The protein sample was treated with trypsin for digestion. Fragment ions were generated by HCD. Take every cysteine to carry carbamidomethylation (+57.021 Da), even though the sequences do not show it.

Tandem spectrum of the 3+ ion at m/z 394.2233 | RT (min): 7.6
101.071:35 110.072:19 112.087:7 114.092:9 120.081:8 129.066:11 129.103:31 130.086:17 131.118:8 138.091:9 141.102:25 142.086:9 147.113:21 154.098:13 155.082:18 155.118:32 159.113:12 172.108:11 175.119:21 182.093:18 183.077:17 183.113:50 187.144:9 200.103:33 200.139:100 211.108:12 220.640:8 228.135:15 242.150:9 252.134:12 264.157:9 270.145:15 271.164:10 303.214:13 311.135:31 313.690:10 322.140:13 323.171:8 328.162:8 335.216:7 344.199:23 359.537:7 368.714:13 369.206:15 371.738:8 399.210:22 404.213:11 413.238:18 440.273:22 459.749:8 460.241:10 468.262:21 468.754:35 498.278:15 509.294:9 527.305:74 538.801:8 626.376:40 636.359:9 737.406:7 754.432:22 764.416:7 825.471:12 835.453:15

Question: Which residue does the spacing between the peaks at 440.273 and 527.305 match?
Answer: Measured gap 87.032 versus residue mass 87.032: a match to serine (S).

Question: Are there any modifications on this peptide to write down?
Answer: None to report.

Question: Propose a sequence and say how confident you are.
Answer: NLQAQVSHRK
Confidence in the match: 0.99

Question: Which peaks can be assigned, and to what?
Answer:
a2 200.139
y4 527.305
y5 626.376
imm. Q 101.071
y8-NH3^2+ 468.754
int. QA 200.103
y1-H2O 129.103
y3 440.273
y6 754.432
y8-H2O^2+ 468.262
y1 147.113
imm. H 110.072
y7^2+ 413.238
y1-NH3 130.086
b2 228.135
y6-NH3^2+ 369.206
y2 303.214
y6-H2O^2+ 368.714
b2-NH3 211.108
y7 825.471
int. QA-CO 172.108
y5^2+ 313.690
y4^2+ 264.157
int. LQ 242.150
y4-H2O 509.294
y3^2+ 220.640
int. QAQ 328.162
y6-NH3 737.406
imm. R-NH3 112.087

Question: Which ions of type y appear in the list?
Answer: y1, y2, y3, y4, y5, y6 and y7.

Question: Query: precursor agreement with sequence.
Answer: The expected m/z is 394.2230, making the error +0.7 ppm.

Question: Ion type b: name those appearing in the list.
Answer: b2.